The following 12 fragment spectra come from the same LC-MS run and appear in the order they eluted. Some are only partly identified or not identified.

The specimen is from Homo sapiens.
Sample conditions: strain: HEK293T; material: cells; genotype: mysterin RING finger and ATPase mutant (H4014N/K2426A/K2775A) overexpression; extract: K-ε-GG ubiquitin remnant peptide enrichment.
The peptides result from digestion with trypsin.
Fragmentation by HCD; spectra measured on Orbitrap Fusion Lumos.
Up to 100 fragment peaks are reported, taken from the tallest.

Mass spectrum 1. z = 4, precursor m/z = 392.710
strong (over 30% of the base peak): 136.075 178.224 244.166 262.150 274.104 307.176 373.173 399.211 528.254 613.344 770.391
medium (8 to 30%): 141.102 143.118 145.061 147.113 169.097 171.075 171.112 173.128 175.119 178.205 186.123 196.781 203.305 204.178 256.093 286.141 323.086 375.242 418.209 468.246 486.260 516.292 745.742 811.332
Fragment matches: b2 at 145.06, y1 at 175.12, b3-H2O at 256.09, y2 at 262.15, b3 at 274.10, internal GEV at 286.14, b4 at 373.17, y3 at 399.21, b5-H2O at 468.25, b5 at 486.26, y4 at 528.25, y5 at 770.39
Peptide matches:
* SGEVLVNVK[+114.0429]EHSR - 0.99
Mods: a diglycine remnant of ubiquitin on K9 | Formula: C65H110N22O23 | Explained intensity: 37% | Protein match: Eukaryotic translation initiation factor 3 subunit I (EIF3I, Q13347)

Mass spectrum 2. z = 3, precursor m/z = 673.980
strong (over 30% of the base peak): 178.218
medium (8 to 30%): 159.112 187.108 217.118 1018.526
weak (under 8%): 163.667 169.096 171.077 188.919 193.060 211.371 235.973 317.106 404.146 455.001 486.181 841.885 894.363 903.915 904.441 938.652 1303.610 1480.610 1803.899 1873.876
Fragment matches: a2 at 159.11, b2-H2O at 169.10, b2 at 187.11, y2 at 217.12, b5-NH3 at 486.18
Peptide matches:
* VSSDNVADLHEK[+114.0429]YSGSTP - 0.60

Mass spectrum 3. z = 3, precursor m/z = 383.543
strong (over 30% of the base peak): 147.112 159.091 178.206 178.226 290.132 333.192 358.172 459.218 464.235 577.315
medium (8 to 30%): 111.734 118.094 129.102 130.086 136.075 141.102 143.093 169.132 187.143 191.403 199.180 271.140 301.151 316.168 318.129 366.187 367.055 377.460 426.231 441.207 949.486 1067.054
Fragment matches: y1-H2O at 129.10, y1-NH3 at 130.09, y1 at 147.11, immonium W at 159.09, internal MW-CO at 290.13, y2-NH3 at 316.17, internal MW at 318.13, y2 at 333.19, b2 at 358.17, b3-H2O at 441.21, b3 at 459.22, y3 at 464.24, y4 at 577.32
Peptide matches:
* DK[+114.0429]TIIMWK - 0.99
Mods: a diglycine remnant of ubiquitin on K2 | Formula: C52H85N13O14S | Explained intensity: 52% | Protein match: Small ribosomal subunit protein RACK1 (RACK1, P63244)

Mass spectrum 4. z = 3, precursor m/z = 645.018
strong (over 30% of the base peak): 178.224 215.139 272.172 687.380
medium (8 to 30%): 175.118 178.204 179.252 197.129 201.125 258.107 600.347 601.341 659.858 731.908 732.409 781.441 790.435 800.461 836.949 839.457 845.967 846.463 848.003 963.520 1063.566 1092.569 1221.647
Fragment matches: y1 at 175.12, internal LS at 201.13, a2 at 215.14, y2 at 272.17, y5 at 600.35, y6 at 687.38, y11++ at 731.91, y11++ iso1 at 732.41, y12++ at 781.44, y7 at 800.46, y13-H2O++ at 836.95, y13++ at 845.97, y13++ iso1 at 846.46, y8 at 963.52, y9 at 1092.57
Peptide matches:
* EIEVK[+114.0429]KEYLSSLQPR - 0.50
* EIEVKK[+114.0429]EYLSSLQPR - 0.45
The site of the modification is ambiguous.
Protein match: THO complex subunit 5 (THOC5, Q13769)

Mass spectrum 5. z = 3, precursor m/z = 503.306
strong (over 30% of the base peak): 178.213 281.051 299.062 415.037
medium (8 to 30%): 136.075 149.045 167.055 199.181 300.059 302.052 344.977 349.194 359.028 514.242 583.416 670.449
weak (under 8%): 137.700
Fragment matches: y5 at 583.42, y6 at 670.45
Peptide matches:
* HK[+114.0429]MTLISPIILK - 0.60

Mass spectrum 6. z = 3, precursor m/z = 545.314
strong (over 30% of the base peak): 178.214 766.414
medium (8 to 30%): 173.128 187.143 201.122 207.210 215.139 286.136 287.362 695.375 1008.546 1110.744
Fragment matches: internal TV-CO at 173.13, a2 at 187.14, internal TV at 201.12, b2 at 215.14, y6 at 695.38, y7 at 766.41, y8 at 1008.55
Peptide matches:
* LTVAQIK[+114.0429]AGYQSLK - 0.90
Mods: a diglycine remnant of ubiquitin on K7 | Formula: C73H124N20O22 | Explained intensity: 50% | Protein match: Poly [ADP-ribose] polymerase 2 (PARP2, Q9UGN5)

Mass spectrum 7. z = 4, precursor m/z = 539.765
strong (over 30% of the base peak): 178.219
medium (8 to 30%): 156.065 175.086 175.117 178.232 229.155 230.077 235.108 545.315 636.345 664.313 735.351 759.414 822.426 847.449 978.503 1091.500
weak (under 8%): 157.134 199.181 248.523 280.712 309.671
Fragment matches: y1 at 175.12, y3 at 545.32, y6 at 847.45, y8 at 1091.50
Peptide matches:
* FWDFELVKDENSTQK[+114.0429]R - 0.90
Mods: a diglycine remnant of ubiquitin on K15 | Formula: C96H142N26O31 | Explained intensity: 13% | Protein match: WD repeat-containing protein 3 (WDR3, Q9UNX4)

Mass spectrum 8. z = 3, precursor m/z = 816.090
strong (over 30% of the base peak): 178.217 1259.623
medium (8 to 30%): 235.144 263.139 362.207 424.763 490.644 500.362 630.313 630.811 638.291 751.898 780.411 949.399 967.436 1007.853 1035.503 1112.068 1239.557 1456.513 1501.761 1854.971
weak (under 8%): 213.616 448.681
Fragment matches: a2 at 235.14, b2 at 263.14, b3 at 362.21, y10++ at 630.31, y10++ iso1 at 630.81, y10 at 1259.62, y11 at 1501.76
Peptide matches:
* YVVVDAAGAVK[+114.0429]PQC[+57.0215]C[+57.0215]VDIVIR - 0.90
Mods: a diglycine remnant of ubiquitin on K11, carbamidomethylation on C14 and carbamidomethylation on C15 | Formula: C106H176N30O32S2 | Explained intensity: 43% | Protein match: Motile sperm domain-containing protein 1 (MOSPD1, Q9UJG1)

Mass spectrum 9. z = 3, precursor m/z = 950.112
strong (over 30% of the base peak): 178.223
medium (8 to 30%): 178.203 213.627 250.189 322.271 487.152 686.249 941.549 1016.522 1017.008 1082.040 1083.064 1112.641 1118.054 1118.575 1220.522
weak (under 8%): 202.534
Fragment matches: b4 at 487.15, b6 at 686.25, y7 at 941.55, y18++ at 1016.52, y19++ at 1082.04
Peptide matches:
* [-17.0265]-QDMEQAMTSSEMANSLGLPALK[+114.0429]DRK - 0.55

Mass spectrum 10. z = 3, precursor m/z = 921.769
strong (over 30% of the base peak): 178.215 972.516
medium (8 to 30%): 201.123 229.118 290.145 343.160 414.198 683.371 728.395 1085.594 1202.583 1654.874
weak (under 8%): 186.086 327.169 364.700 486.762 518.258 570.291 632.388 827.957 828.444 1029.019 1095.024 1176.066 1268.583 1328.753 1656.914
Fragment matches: internal NA at 186.09, a2 at 201.12, b2 at 229.12, y2 at 290.15, b3 at 343.16, y6++ at 364.70, b4 at 414.20, y8++ at 486.76, y4 at 518.26, internal PTEK[+114.0429] at 570.29, internal PTEK[+114.0429]L at 683.37, y6 at 728.40, y13++ at 827.96, y8 at 972.52, y9 at 1085.59, y13 at 1654.87
Peptide matches:
* DINAYNC[+57.0215]EEPTEK[+114.0429]LPFPIIDDR - 0.90
Mods: carbamidomethylation on C7 and a diglycine remnant of ubiquitin on K13 | Formula: C120H183N31O42S | Explained intensity: 73% | Protein match: Peroxiredoxin-6 (PRDX6, P30041)

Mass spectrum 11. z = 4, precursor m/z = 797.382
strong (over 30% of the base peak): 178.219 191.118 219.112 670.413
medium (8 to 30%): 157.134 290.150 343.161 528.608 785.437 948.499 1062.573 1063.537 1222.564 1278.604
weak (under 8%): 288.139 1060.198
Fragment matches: a2 at 191.12, b2 at 219.11, b3 at 290.15, internal LND at 343.16, y6 at 670.41, y7 at 785.44, y8 at 948.50
Peptide matches:
* AFALNDLDDYEK[+114.0429]HFTVMNYDPDVVLK - 0.60

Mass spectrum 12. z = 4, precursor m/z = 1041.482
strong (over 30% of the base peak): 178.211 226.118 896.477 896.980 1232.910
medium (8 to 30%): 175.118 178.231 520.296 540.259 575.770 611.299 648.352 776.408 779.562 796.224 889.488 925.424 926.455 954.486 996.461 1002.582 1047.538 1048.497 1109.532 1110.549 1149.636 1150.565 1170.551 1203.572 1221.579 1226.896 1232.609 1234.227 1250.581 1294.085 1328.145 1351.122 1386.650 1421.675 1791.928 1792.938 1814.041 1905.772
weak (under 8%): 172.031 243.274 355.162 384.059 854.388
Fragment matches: y1 at 175.12, internal EPQ at 355.16, y4 at 520.30, y5 at 648.35, y6 at 776.41, y7 at 889.49, y14++ at 896.48, y14++ iso1 at 896.98, y8 at 1002.58, y9 at 1149.64, y19++ at 1170.55, y20++ at 1250.58, y21++ at 1294.09, y24++ at 1421.68, y14 at 1791.93, y14 iso1 at 1792.94
Peptide matches:
* [+42.0106]-AEPQPPSGGLTDEAALSC[+57.0215]C[+57.0215]SDADPSTK[+114.0429]DFLLQQTMLR - 0.90
Mods: acetylation on the N-terminus, carbamidomethylation on C18, carbamidomethylation on C19 and a diglycine remnant of ubiquitin on K27 | Formula: C173H276N48O65S3 | Explained intensity: 39% | Protein match: Lactoylglutathione lyase (GLO1, Q04760)